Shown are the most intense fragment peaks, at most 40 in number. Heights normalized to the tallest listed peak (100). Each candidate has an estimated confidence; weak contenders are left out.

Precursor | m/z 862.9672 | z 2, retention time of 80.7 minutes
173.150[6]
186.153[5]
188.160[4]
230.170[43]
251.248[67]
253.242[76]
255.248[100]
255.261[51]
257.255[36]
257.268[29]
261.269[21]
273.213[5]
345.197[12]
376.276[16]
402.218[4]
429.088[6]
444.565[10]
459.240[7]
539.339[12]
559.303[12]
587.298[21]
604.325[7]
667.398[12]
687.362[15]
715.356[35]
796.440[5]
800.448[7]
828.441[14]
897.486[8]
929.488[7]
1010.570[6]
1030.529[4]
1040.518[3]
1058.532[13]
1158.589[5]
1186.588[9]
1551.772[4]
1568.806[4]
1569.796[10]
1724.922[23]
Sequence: (tmt)-DGGQQLTEQYK(tmt) [0.99]
Formula: C69[13C]8H123N17[15N]2O25
Monoisotopic mass: 1723.9147 Da
Precursor error: +3.0 ppm
Species: Cyprinodon variegatus
What each peak is:
* 376.276 = y1
* 539.339 = y2
* 667.398 = y3
* 796.440 = y4
* 897.486 = y5
* 1010.570 = y6
* 345.197 = b1
* 402.218 = b2
* 459.240 = b3
* 587.298 = b4
* 715.356 = b5
* 828.441 = b6
* 929.488 = b7
* 1058.532 = b8
* 1186.588 = b9
* 1040.518 = b8-H2O
* 559.303 = a4
* 687.362 = a5
* 800.448 = a6
* 1030.529 = a8
* 1158.589 = a9
* 1724.922 = p
* 230.170 = tag ion

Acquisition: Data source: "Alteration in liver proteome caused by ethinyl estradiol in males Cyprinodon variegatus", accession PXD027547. Source organism: Cyprinodon variegatus. Liver proteins extracted in urea/thiourea/CHAPS by sonication, acetone precipitated, trypsin digested, TMT10-plex labelled, pooled, high-pH reversed-phase fractionated into 8 fractions; nanoLC (EASY-nLC) ESI-MS/MS on LTQ Orbitrap Elite. Recorded for this sample: run type: fraction series; material: liver; sex: male; TMT mix: 5 ethinyl estradiol 100 ng/L pools and 5 solvent control (DMSO) pools; time: 7 days exposure. The protease used was trypsin. Acquisition instrument: LTQ Orbitrap Elite.